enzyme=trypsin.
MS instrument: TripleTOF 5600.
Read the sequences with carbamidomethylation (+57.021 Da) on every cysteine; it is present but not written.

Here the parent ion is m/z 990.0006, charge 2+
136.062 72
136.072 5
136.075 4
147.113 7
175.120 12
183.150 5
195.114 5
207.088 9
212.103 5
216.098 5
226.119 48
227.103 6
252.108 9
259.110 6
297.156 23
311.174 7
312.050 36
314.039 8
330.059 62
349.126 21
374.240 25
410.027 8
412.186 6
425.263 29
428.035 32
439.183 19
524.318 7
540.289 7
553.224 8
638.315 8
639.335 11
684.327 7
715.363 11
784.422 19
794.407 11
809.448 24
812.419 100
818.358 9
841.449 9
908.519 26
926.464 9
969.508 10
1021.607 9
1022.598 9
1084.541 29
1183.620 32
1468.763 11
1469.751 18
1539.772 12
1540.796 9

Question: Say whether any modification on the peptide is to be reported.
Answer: No.

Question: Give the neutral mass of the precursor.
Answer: It is 1977.987 Da, since (m/z − 1.00728) × 2 gives that value.

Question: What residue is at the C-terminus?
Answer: Arginine (R).

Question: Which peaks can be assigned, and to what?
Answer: 175.120: y1+ +R, 425.263: y3+ +HL, 540.289: y4+ +D, 841.449: y7+ +STL, 969.508: y8+ +Q, 1084.541: y9+ +D, 1183.620: y10+ +V, 1468.763: y13+ +GEV, 1539.772: y14+ +A

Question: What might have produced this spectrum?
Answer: VDPQAGEVVDQSTLDHLR, very high, 99%